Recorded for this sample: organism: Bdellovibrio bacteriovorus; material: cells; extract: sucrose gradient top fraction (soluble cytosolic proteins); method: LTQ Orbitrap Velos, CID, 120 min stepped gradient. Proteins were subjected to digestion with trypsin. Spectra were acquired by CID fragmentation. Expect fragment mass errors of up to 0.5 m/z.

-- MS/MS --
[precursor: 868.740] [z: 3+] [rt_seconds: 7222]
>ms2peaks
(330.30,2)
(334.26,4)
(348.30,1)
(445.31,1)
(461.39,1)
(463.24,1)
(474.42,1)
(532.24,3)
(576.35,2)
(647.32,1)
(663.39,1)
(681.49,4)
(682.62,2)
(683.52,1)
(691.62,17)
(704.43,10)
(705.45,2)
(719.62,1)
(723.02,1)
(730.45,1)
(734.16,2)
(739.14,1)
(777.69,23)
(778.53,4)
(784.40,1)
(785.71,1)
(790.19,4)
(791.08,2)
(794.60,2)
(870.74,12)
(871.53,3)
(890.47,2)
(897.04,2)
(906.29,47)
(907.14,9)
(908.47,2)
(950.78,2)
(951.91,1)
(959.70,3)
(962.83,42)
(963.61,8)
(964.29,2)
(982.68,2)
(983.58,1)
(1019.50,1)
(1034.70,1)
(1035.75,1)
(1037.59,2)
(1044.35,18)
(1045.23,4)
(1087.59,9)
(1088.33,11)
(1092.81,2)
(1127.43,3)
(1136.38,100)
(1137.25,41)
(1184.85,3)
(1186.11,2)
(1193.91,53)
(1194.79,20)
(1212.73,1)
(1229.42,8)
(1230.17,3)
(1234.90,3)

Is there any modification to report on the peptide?
The answer is no.

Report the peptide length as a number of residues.
22 residues in total.

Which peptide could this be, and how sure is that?
1) FADPSYLASVGDNREYDTEWLR: 0.99

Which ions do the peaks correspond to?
{"334.26": "b3", "681.49": "b6", "682.62": "b6 iso1", "691.62": "y10^2+", "704.43": "y5", "705.45": "y5 iso1", "777.69": "y12^2+", "870.74": "y14^2+", "906.29": "y15^2+", "962.83": "y16^2+", "982.68": "y7", "983.58": "y7 iso1", "1044.35": "y17^2+", "1087.59": "y18^2+", "1136.38": "y19^2+", "1184.85": "y20-H2O^2+", "1193.91": "y20^2+", "1229.42": "y21^2+"}

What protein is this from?
Oligopeptidase B (B9G79_03490, A0A1Z3N5E9, Bdellovibrio bacteriovorus), residues 372 to 393.